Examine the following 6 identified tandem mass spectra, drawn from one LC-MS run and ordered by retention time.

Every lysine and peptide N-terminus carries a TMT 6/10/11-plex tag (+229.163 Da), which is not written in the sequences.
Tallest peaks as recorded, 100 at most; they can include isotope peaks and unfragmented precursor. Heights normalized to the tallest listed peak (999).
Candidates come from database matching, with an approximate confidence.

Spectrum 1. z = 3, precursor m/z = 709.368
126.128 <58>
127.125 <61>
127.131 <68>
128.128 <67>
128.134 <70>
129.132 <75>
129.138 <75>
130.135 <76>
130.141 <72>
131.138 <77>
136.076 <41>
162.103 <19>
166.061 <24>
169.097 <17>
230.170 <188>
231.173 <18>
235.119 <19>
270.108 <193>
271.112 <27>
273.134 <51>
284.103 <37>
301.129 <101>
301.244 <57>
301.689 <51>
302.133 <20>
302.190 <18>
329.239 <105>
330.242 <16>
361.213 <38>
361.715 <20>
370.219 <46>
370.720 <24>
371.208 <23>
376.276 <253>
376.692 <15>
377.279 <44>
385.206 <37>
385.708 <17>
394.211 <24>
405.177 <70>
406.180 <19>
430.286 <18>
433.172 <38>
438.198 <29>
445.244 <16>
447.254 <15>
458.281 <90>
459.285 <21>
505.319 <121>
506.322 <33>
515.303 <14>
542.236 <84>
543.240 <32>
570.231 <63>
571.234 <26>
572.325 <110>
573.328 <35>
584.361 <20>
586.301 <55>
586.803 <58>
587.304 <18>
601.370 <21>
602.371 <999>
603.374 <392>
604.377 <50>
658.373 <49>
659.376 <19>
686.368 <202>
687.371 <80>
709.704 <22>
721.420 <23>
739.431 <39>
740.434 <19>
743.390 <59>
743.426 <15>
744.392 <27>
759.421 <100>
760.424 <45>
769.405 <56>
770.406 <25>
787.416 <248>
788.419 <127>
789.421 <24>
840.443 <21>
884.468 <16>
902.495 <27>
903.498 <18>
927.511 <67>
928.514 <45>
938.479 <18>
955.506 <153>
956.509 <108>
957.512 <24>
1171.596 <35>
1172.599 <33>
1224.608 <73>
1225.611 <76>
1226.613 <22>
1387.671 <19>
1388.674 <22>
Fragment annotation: 126.128 tag reporter, 127.125 tag reporter, 127.131 tag reporter, 128.128 tag reporter, 128.134 tag reporter, 129.132 tag reporter, 129.138 tag reporter, 130.135 tag reporter, 130.141 tag reporter, 131.138 tag reporter, 136.076 imm. Y, 169.097 int PA, 230.170 tag ion, 231.173 tag ion M+1, 235.119 int HP, 270.108 int PGD, 271.112 int PGD M+1, 273.134 int YH-CO, 301.129 int YH, 301.244 a1, 301.689 y3²⁺, 302.133 int YH M+1, 302.190 y3²⁺ M+1, 329.239 b1, 330.242 b1 M+1, 361.213 y4-H2O²⁺, 361.715 y4-H2O²⁺ M+1, 370.219 y4²⁺, 370.720 y4²⁺ M+1, 376.276 y1, 377.279 y1 M+1, 430.286 a2, 433.172 int PGDY, 438.198 int PAPGD, 458.281 b2, 459.285 b2 M+1, 505.319 y2, 506.322 y2 M+1, 570.231 int PGDYH, 571.234 int PGDYH M+1, 572.325 b3, 573.328 b3 M+1, 584.361 y3-H2O, 586.301 y8²⁺, 586.803 y8²⁺ M+1, 587.304 y8²⁺ M+2, 602.371 y3, 603.374 y3 M+1, 604.377 y3 M+2, 658.373 a4, 659.376 a4 M+1, 686.368 b4, 687.371 b4 M+1, 721.420 y4-H2O, 739.431 y4, 740.434 y4 M+1, 759.421 a5, 760.424 a5 M+1, 769.405 b5-H2O, 770.406 b5-H2O M+1, 787.416 b5, 788.419 b5 M+1, 789.421 b5 M+2, 884.468 b6, 902.495 y5, 903.498 y5 M+1, 927.511 a7, 928.514 a7 M+1, 938.479 b7-NH3, 955.506 b7, 956.509 b7 M+1, 957.512 b7 M+2, 1171.596 y8, 1172.599 y8 M+1, 1224.608 b10, 1225.611 y9-NH3, 1226.613 y9-NH3 M+1, 1387.671 b11, 1388.674 b11 M+1
Candidates:
#1 VENNTPAPGDYHPEK: 0.99

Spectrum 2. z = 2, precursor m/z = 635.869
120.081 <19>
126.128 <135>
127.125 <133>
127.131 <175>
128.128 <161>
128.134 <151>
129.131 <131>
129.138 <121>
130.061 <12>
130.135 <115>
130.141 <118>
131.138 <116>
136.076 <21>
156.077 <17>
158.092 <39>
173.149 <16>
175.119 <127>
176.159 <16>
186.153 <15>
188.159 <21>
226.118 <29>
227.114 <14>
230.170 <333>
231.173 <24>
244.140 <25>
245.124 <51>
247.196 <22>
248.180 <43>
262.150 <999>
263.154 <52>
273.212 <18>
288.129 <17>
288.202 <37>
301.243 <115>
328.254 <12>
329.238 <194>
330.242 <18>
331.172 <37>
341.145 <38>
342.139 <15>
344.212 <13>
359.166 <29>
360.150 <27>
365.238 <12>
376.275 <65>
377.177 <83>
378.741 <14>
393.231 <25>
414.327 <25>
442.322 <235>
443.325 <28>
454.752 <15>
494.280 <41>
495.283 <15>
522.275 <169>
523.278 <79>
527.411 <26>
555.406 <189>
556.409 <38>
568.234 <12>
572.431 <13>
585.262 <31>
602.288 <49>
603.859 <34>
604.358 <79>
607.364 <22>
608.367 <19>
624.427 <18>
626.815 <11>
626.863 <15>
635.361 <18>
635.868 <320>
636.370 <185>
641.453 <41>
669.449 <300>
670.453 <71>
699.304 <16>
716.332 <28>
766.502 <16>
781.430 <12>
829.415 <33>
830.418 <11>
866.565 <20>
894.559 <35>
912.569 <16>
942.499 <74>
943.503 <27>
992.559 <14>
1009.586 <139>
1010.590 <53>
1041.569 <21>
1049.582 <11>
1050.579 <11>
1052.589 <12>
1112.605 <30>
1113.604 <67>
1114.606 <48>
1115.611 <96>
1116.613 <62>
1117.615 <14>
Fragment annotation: 126.128 tag reporter, 127.125 tag reporter, 127.131 tag reporter, 128.128 tag reporter, 128.134 tag reporter, 129.131 tag reporter, 129.138 tag reporter, 130.135 tag reporter, 130.141 tag reporter, 131.138 tag reporter, 158.092 y1-NH3, 175.119 y1, 226.118 int PQ, 230.170 tag ion, 231.173 tag ion M+1, 244.140 y2-H2O, 245.124 y2-NH3, 262.150 y2, 263.154 y2 M+1, 301.243 a1, 329.238 b1, 330.242 b1 M+1, 341.145 int PQD, 359.166 y3-H2O, 360.150 y3-NH3, 377.177 y3, 414.327 a2, 442.322 b2, 443.325 b2 M+1, 527.411 a3, 555.406 b3, 556.409 b3 M+1, 585.262 y5-NH3, 602.288 y5, 626.863 parent-H2O²⁺, 635.868 parent²⁺, 636.370 parent²⁺ M+1, 641.453 a4, 669.449 b4, 670.453 b4 M+1, 699.304 y6-NH3, 716.332 y6, 766.502 b5, 829.415 y7, 830.418 y7 M+1, 866.565 a6, 894.559 b6, 942.499 y8, 943.503 y8 M+1, 992.559 b7-NH3, 1009.586 b7, 1010.590 b7 M+1
Candidates:
#1 VLLNPQDSR: 0.99

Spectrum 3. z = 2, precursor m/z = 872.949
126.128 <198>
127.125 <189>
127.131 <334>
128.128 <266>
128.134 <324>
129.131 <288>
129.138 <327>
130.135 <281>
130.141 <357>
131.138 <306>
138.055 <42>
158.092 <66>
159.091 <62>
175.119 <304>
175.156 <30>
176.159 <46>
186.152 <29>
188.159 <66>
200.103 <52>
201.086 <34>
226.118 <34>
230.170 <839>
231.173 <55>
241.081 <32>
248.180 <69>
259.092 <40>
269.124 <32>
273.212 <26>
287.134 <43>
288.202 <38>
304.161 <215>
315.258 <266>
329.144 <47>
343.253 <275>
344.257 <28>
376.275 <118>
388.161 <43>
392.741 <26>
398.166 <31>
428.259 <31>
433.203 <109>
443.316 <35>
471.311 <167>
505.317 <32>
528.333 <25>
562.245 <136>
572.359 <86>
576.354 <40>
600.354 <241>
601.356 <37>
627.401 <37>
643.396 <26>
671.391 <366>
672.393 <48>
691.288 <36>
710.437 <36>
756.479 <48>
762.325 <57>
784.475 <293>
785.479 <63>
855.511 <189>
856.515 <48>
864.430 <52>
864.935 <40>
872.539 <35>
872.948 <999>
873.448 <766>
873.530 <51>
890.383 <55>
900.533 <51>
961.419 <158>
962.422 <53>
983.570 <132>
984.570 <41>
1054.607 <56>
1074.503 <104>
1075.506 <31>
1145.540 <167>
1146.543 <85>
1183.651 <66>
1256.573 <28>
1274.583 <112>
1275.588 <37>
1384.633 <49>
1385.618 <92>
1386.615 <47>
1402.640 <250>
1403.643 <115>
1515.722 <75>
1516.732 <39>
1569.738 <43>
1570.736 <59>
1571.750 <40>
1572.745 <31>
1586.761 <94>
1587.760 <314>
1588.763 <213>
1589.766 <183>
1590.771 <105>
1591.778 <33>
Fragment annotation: 126.128 tag reporter, 127.125 tag reporter, 127.131 tag reporter, 128.128 tag reporter, 128.134 tag reporter, 129.131 tag reporter, 129.138 tag reporter, 130.135 tag reporter, 130.141 tag reporter, 131.138 tag reporter, 158.092 y1-NH3, 175.119 y1, 200.103 int AQ, 201.086 int EA, 230.170 tag ion, 231.173 tag ion M+1, 241.081 int EE-H2O, 259.092 int EE, 287.134 y2-NH3, 304.161 y2, 315.258 a1, 329.144 int QEA, 343.253 b1, 344.257 b1 M+1, 433.203 y3, 443.316 a2, 471.311 b2, 562.245 y4, 572.359 a3, 600.354 b3, 601.356 b3 M+1, 643.396 a4, 671.391 b4, 672.393 b4 M+1, 691.288 y5, 756.479 a5, 762.325 y6, 784.475 b5, 785.479 b5 M+1, 855.511 b6, 856.515 b6 M+1, 864.430 parent-NH3²⁺, 864.935 parent-NH3²⁺ M+1, 872.948 parent²⁺, 873.448 parent²⁺ M+1, 890.383 y7, 961.419 y8, 962.422 y8 M+1, 983.570 b7, 984.570 b7 M+1, 1054.607 b8, 1074.503 y9, 1075.506 y9 M+1, 1145.540 y10, 1146.543 y10 M+1, 1183.651 b9, 1256.573 y11-H2O, 1274.583 y11, 1275.588 y11 M+1, 1384.633 y12-H2O, 1385.618 y12-NH3, 1386.615 y12-NH3 M+1, 1402.640 y12, 1403.643 y12 M+1
Candidates:
#1 IQEAIAQAEEEER: 0.99

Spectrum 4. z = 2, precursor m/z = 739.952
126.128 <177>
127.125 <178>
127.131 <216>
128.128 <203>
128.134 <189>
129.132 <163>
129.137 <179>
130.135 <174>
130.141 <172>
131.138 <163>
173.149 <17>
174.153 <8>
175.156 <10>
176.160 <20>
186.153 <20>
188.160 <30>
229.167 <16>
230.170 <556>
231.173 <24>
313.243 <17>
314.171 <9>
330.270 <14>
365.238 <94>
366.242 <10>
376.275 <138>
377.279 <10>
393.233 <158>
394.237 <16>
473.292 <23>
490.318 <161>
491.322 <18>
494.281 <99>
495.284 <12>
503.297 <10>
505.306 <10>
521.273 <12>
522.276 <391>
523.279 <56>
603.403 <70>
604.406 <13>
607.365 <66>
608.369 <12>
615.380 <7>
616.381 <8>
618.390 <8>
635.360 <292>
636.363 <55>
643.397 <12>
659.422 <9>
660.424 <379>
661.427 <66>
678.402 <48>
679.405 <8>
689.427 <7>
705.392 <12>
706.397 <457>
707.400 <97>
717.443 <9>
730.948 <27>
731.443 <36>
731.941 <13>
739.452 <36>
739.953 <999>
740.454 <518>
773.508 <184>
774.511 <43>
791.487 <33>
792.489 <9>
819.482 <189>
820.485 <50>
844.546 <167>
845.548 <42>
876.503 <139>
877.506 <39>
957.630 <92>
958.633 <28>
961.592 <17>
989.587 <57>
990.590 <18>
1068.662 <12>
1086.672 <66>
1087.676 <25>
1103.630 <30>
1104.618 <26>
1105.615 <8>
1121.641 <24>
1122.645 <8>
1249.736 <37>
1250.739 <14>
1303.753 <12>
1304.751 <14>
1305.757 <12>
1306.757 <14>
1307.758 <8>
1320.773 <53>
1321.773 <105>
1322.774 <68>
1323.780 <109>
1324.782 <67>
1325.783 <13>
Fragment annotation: 126.128 tag reporter, 127.125 tag reporter, 127.131 tag reporter, 128.128 tag reporter, 128.134 tag reporter, 129.132 tag reporter, 129.137 tag reporter, 130.135 tag reporter, 130.141 tag reporter, 131.138 tag reporter, 230.170 tag ion, 231.173 tag ion M+1, 314.171 int ELA, 365.238 a1, 366.242 a1 M+1, 376.275 y1, 377.279 y1 M+1, 393.233 b1, 394.237 b1 M+1, 473.292 y2-NH3, 490.318 y2, 491.322 y2 M+1, 494.281 a2, 495.284 a2 M+1, 522.276 b2, 523.279 b2 M+1, 603.403 y3, 604.406 y3 M+1, 607.365 a3, 608.369 a3 M+1, 635.360 b3, 636.363 b3 M+1, 643.397 y4-NH3, 660.424 y4, 661.427 y4 M+1, 678.402 a4, 679.405 a4 M+1, 706.397 b4, 707.400 b4 M+1, 730.948 parent-H2O²⁺, 731.443 parent-NH3²⁺, 731.941 parent-NH3²⁺ M+1, 739.953 parent²⁺, 740.454 parent²⁺ M+1, 773.508 y5, 774.511 y5 M+1, 791.487 a5, 792.489 a5 M+1, 819.482 b5, 820.485 b5 M+1, 844.546 y6, 845.548 y6 M+1, 876.503 b6, 877.506 b6 M+1, 957.630 y7, 958.633 y7 M+1, 961.592 a7, 989.587 b7, 990.590 b7 M+1, 1068.662 y8-H2O, 1086.672 y8, 1087.676 y8 M+1, 1103.630 b8
Candidates:
#1 YELAIGLNK: 0.99

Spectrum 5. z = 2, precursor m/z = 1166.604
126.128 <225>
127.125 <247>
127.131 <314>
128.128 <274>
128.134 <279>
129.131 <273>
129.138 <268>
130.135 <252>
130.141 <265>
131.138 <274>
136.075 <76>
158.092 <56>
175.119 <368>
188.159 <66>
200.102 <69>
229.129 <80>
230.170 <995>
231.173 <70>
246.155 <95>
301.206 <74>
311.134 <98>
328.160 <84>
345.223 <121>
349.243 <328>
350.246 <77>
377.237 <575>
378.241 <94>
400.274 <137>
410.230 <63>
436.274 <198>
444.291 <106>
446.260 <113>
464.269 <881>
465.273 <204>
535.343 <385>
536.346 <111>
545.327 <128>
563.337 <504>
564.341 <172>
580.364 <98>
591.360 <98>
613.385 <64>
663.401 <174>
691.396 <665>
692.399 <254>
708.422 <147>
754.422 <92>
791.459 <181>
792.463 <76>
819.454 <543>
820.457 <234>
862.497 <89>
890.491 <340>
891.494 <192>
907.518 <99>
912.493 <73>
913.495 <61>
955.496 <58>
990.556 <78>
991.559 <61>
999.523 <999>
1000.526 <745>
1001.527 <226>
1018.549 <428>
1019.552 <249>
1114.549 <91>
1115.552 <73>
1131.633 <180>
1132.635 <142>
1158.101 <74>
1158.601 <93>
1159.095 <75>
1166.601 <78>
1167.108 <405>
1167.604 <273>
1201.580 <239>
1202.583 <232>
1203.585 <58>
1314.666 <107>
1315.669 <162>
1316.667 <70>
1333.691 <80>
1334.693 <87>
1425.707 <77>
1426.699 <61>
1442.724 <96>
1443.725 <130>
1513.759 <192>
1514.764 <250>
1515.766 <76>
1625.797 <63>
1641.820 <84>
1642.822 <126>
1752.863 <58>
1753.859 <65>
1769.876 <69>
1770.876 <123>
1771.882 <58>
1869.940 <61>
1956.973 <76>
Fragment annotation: 126.128 tag reporter, 127.125 tag reporter, 127.131 tag reporter, 128.128 tag reporter, 128.134 tag reporter, 129.131 tag reporter, 129.138 tag reporter, 130.135 tag reporter, 130.141 tag reporter, 131.138 tag reporter, 136.075 imm. Y, 158.092 y1-NH3, 175.119 y1, 200.102 int QA, 229.129 y2-NH3, 230.170 tag ion, 231.173 tag ion M+1, 246.155 y2, 328.160 int QQA, 345.223 y3, 349.243 a1, 350.246 a1 M+1, 377.237 b1, 378.241 b1 M+1, 436.274 a2, 444.291 y4, 446.260 b2-H2O, 464.269 b2, 465.273 b2 M+1, 535.343 a3, 536.346 a3 M+1, 545.327 b3-H2O, 563.337 b3, 564.341 b3 M+1, 591.360 y5, 663.401 a4, 691.396 b4, 692.399 b4 M+1, 754.422 y6, 791.459 a5, 792.463 a5 M+1, 819.454 b5, 820.457 b5 M+1, 862.497 a6, 890.491 b6, 891.494 b6 M+1, 912.493 y8, 913.495 y8 M+1, 990.556 a7, 991.559 a7 M+1, 999.523 y9, 1000.526 y9 M+1, 1001.527 y9 M+2, 1018.549 b7, 1019.552 b7 M+1, 1114.549 y10, 1115.552 y10 M+1, 1131.633 b8, 1132.635 b8 M+1, 1158.101 parent-NH3²⁺, 1158.601 parent-NH3²⁺ M+1, 1159.095 parent-NH3²⁺ M+2, 1166.601 parent²⁺, 1201.580 y11, 1202.583 y11 M+1, 1203.585 y11 M+2, 1314.666 y12, 1315.669 b10-H2O, 1316.667 b10-H2O M+1, 1333.691 b10, 1334.693 b10 M+1, 1425.707 y13-NH3, 1426.699 y13-NH3 M+1, 1442.724 y13, 1443.725 y13 M+1, 1513.759 y14, 1514.764 y14 M+1, 1515.766 y14 M+2, 1641.820 y15, 1642.822 y15 M+1, 1752.863 y16-NH3, 1753.859 y16-NH3 M+1, 1769.876 y16, 1770.876 y16 M+1, 1771.882 y16 M+2
Candidates:
#1 FSVQQAQISDSGTYFVVAR: 0.99

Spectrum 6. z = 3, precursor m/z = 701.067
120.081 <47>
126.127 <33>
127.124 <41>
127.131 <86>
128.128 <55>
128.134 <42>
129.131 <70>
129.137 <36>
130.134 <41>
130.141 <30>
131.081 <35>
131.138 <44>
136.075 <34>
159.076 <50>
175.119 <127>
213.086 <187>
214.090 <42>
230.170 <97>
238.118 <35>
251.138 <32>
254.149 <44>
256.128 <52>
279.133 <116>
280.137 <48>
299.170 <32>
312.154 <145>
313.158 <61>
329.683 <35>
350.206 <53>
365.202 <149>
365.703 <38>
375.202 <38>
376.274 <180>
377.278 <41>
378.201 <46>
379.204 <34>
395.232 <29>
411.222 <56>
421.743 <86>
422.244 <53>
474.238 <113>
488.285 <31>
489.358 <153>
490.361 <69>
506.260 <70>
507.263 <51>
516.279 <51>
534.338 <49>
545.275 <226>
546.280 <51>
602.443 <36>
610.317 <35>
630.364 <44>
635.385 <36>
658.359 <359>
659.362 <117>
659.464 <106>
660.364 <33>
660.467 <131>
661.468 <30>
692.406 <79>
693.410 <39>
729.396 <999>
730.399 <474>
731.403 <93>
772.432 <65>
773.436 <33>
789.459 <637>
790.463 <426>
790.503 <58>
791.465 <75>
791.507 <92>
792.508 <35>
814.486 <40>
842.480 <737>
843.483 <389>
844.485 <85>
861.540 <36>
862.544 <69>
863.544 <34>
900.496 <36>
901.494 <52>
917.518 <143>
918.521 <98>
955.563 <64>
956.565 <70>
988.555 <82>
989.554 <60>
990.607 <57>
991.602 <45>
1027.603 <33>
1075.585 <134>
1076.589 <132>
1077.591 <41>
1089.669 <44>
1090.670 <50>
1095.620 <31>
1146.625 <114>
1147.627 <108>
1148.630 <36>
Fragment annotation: 120.081 imm. F, 126.127 tag reporter, 127.124 tag reporter, 127.131 tag reporter, 128.128 tag reporter, 128.134 tag reporter, 129.131 tag reporter, 129.137 tag reporter, 130.134 tag reporter, 130.141 tag reporter, 131.081 int AS-CO, 131.138 tag reporter, 159.076 int AS, 175.119 y1, 230.170 tag ion, 238.118 int PGT-H2O, 256.128 int PGT, 395.232 y7²⁺, 474.238 b2, 516.279 int PGTFL, 534.338 y4, 545.275 b3, 546.280 b3 M+1, 630.364 a4, 635.385 y5, 658.359 b4, 659.362 b4 M+1, 660.364 b4 M+2, 692.406 y6, 693.410 y6 M+1, 729.396 b5, 730.399 b5 M+1, 731.403 b5 M+2, 772.432 y7-NH3, 773.436 y7-NH3 M+1, 789.459 y7, 790.463 y7 M+1, 791.465 y7 M+2, 814.486 y16²⁺, 842.480 b6, 843.483 b6 M+1, 844.485 b6 M+2, 900.496 y8-NH3, 917.518 y8, 918.521 y8 M+1, 955.563 b7, 956.565 b7 M+1, 988.555 y9, 989.554 y9 M+1, 1075.585 y10, 1076.589 y10 M+1, 1077.591 y10 M+2, 1095.620 b9-H2O, 1146.625 y11, 1147.627 y11 M+1, 1148.630 y11 M+2
Candidates:
#1 EDAIALLASAQPGTFLVR: 0.99

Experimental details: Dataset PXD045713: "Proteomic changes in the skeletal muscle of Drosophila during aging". Origin (species): Drosophila melanogaster. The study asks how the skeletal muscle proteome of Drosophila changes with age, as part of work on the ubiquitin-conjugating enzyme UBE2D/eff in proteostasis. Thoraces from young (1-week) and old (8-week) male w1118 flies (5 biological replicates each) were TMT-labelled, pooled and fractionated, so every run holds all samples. Sample conditions: run type: fraction series; strain: w1118; material: thorax (skeletal muscle), male; mixed conditions: age 1 week and 8 weeks; fraction: 2. The protease here was trypsin. Mass spectrometer: Orbitrap Fusion. Fragmentation method: HCD.